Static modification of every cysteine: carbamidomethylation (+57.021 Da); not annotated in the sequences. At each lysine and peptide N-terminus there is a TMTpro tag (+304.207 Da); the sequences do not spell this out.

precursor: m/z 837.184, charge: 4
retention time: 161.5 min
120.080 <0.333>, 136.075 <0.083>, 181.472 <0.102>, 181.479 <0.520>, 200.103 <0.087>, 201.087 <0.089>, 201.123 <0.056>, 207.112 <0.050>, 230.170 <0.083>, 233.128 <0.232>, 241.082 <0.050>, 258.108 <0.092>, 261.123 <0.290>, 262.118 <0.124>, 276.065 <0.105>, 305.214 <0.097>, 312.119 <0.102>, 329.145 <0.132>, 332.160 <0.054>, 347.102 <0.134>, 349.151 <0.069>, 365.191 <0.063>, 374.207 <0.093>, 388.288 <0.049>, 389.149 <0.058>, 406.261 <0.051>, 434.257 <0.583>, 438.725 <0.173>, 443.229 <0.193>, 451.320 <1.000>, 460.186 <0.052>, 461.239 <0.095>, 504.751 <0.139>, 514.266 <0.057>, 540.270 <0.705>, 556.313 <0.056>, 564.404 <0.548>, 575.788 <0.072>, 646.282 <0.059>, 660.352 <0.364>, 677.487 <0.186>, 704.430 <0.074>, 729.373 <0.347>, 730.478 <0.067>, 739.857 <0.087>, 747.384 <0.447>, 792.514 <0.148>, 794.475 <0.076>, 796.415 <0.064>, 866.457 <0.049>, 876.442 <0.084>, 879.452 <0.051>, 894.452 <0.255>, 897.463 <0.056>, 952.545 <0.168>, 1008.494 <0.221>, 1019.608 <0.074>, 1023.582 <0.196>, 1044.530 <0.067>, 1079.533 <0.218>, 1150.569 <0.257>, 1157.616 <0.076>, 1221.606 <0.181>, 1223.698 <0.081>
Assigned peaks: 451.320 [y1+], 564.404 [y2+], 677.487 [y3+], 792.514 [y4+], 952.545 [y5+], 1023.582 [y6+], 1223.698 [y8+], 434.257 [b1+], 660.352 [b3+], 747.384 [b4+], 894.452 [b5+], 1008.494 [b6+], 1079.533 [b7+], 1150.569 [b8+], 1221.606 [b9+], 729.373 [b4-H2O+], 876.442 [b5-H2O+], 406.261 [a1+], 866.457 [a5+], 200.103 [AQ internal], 201.087 [EA internal], 201.123 [IS internal], 233.128 [PY-CO internal], 258.108 [QE internal], 261.123 [PY internal], 262.118 [FN internal], 276.065 [CD internal], 329.145 [AQE internal], 332.160 [APY internal], 347.102 [ACD internal], 349.151 [SFN internal], 374.207 [PYI internal], 389.149 [CDL internal], 460.186 [IACD internal], 461.239 [PYIS internal], 646.282 [PESFNA internal], 120.080 [imm F], 136.075 [imm Y], 305.214 [tag ion]
Call: EPESFNAAAQEAEAPYISIACDLIK (prob. 99%)
Modified residues: only the fixed ones
Share of listed intensity explained: 71%
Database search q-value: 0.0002

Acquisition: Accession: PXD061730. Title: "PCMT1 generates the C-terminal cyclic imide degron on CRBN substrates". Species listed for the study: Homo sapiens and Mus musculus. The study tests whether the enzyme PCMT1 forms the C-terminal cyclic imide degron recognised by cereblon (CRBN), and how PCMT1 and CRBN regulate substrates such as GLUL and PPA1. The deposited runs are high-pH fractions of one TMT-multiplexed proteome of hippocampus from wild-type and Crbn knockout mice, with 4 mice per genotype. Recorded for this sample: run type: fraction series; material: hippocampus; tmt channels: wild type and Crbn knockout mice (4 each); fraction: 4. The protease here was trypsin. Run on Orbitrap Eclipse, fragmented with HCD.